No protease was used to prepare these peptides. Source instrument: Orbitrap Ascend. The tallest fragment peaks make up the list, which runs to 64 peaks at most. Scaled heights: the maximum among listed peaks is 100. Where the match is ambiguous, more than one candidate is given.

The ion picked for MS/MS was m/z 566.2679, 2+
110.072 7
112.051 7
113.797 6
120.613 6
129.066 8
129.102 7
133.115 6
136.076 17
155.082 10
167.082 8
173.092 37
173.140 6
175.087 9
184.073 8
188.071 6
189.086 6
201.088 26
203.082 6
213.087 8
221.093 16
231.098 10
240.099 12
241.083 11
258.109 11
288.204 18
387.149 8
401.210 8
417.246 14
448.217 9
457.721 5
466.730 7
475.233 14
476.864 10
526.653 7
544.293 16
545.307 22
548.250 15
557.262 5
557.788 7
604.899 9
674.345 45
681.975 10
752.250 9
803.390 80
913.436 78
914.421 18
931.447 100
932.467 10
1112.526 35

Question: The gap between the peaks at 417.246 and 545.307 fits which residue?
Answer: The observed gap, 128.061, agrees with the residue mass of glutamine (Q), 128.059.

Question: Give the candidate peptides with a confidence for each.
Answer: AEQEEQERL
Conf.: 99%

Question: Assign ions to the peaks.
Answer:
173.092 a2
201.088 b2
240.099 internal EQ-H2O
258.109 internal EQ
288.204 y2
387.149 internal EQE
417.246 y3
545.307 y4
557.262 prec-H2O++
674.345 y5
803.390 y6
913.436 y7-H2O
914.421 y7-NH3
931.447 y7

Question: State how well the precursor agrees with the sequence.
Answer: The expected m/z is 566.2675, making the error +0.8 ppm.

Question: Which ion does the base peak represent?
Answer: m/z: 931.447 | Ion: y7 | Description: the last 7 residues (QEEQERL), charge 1+